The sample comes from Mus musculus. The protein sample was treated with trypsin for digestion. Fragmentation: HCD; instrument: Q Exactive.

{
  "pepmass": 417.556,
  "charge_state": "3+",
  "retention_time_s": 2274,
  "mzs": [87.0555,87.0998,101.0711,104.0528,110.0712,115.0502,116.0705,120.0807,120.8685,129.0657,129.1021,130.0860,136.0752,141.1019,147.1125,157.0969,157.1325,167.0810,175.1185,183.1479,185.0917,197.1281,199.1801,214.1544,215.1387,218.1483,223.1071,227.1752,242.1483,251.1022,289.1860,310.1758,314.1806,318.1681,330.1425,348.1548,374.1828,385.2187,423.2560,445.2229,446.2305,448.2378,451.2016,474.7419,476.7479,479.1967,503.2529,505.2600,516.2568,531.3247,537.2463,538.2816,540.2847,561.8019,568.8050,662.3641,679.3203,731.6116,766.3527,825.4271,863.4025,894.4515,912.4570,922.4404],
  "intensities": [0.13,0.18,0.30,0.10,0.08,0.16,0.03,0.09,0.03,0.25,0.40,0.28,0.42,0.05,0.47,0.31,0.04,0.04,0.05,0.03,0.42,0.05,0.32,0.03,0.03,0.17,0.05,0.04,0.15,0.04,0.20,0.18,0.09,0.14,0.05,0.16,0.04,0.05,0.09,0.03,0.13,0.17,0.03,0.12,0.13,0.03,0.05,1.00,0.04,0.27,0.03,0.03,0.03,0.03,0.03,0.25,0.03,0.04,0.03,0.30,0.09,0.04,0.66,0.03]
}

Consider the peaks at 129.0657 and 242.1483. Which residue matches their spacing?
With a residue mass of 113.0841, leucine or isoleucine (L/I) matches the gap of 113.0826.

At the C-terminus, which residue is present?
Lysine [K].

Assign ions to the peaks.
mz,ion
101.0711,a2
104.0528,Imm-M
129.0657,b2
129.1021,y1-H2O
130.0860,y1-NH3
136.0752,Imm-Y
147.1125,y1
157.0969,int PS-CO
167.0810,int PS-H2O
185.0917,int PS
214.1544,a3
218.1483,y2
223.1071,int SY-CO
242.1483,b3
251.1022,int SY
289.1860,y3
314.1806,int K[+114.0429]A
330.1425,int PSY-H2O
348.1548,int PSY
374.1828,int MK[+114.0429]
385.2187,int K[+114.0429]AA
445.2229,int MK[+114.0429]A
479.1967,int PSYM
505.2600,y8 2+
516.2568,int MK[+114.0429]AA
531.3247,y4
537.2463,int YMK[+114.0429]
561.8019,y9 2+
662.3641,y5
825.4271,y6
894.4515,y7-H2O
912.4570,y7

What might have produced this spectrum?
GAIPSYMK[+114.0429]AAK
Confidence: 0.99